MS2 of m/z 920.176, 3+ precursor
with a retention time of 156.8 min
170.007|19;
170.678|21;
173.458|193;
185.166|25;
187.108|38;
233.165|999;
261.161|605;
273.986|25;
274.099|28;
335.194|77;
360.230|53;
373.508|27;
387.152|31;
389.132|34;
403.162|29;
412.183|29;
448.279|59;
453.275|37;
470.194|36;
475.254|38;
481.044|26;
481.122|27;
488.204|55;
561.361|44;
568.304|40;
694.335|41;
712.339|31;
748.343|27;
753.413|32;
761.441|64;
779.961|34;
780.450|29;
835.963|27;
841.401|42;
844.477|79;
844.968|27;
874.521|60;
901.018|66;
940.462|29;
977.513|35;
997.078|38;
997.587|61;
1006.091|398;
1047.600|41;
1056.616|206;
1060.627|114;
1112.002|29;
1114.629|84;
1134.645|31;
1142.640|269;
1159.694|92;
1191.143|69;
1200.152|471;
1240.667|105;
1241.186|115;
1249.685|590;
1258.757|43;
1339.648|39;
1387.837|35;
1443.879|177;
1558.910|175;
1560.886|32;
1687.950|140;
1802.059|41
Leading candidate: FIVDGDTPLIEN[Deamidated]GKVVSVIAELLSTK
How sure: very strong
PTMs: deamidation on N12
Molecular formula: C125H208N28O41
Intensity explained: 85%
Protein match: Unconventional myosin-Id (Myo1d, Q5SYD0)
Residues: 282-307
Matched peaks:
- y3, 335.19
- y4, 448.28
- y5, 561.36
- y7, 761.44
- y8, 874.52
- y10, 1060.63
- y11, 1159.69
- y12, 1258.76
- y14, 1443.88
- y15, 1558.91
- y15^2+, 779.96
- y16, 1687.95
- y16^2+, 844.48
- y17^2+, 901.02
- y19^2+, 1006.09
- y20^2+, 1056.62
- y22^2+, 1142.64
- y23^2+, 1200.15
- y24^2+, 1249.69
- b2, 261.16
- b3, 360.23
- b4, 475.25
- b7, 748.34
- y16-17^2+, 835.96
- y19-18^2+, 997.08
- y19-17^2+, 997.59
- y20-18^2+, 1047.60
- y23-18^2+, 1191.14
- y24-18^2+, 1240.67
- y24-17^2+, 1241.19
- a2, 233.17
- VS internal, 187.11
- GDT internal, 274.10
- VDGD internal, 387.15
- DGDT internal, 389.13
- PLIE internal, 453.28
- PLIEN[Deamidated] internal, 568.30
- y15^2+ isotope, 780.45
- y16^2+ isotope, 844.97

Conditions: This sample is of Mus musculus origin. Recorded for this sample: material: placental extracellular vesicles; time: embryonic day 10.5; extract: size exclusion chromatography EVs, gel band. Cleavage enzyme: trypsin. Acquired on Orbitrap Fusion.